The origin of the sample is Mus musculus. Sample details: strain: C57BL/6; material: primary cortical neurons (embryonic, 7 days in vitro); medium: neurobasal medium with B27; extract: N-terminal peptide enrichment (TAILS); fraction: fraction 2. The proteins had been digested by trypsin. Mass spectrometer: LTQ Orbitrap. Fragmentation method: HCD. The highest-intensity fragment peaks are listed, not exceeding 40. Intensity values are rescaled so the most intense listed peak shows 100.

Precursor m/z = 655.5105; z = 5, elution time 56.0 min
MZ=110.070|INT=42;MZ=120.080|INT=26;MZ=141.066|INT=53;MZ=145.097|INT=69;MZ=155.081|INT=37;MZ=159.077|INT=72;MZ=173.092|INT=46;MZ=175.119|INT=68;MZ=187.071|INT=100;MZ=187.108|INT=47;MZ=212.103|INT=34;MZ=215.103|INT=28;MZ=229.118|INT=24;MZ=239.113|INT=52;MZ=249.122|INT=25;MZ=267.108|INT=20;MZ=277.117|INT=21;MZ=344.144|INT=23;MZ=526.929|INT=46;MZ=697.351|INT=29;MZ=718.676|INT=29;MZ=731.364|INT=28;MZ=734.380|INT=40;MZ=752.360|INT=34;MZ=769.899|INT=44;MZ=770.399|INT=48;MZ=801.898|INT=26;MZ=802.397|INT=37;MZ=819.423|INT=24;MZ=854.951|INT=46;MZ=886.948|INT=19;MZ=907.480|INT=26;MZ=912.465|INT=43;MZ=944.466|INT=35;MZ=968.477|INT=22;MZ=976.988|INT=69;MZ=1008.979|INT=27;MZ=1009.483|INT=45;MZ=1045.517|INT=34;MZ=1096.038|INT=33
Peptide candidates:
#1 ATGEADVEFVTHEDAVAAM(ox)SK(me2)DK(me2)NNMQHR: 0.20
#2 ATGEADVEFVTHEDAVAAMSK(me2)DK(me2)NNM(ox)QHR: 0.10
#3 another sequence or form: 0.70
Precursor neutral mass: 3272.516 Da
Annotation for the first candidate:
- 145.097: a2
- 976.988: y17-CH4SO 2+
- 175.119: y1
- 770.399: y13-CH4SO 2+ isotope
- 173.092: b2
- 854.951: y15-CH4SO 2+
- 1009.483: y17 2+ isotope
- 769.899: y13-CH4SO 2+
- 912.465: y16-CH4SO 2+
- 110.070: imm(H)
- 155.081: b2-H2O
- 802.397: y13 2+ isotope
- 944.466: y16 2+
- 212.103: b3-H2O
- 752.360: y19 3+
- 718.676: y18 3+
- 1008.979: y17 2+
- 801.898: y13 2+
- 120.080: imm(F)
- 344.144: internal DVE
- 886.948: y15 2+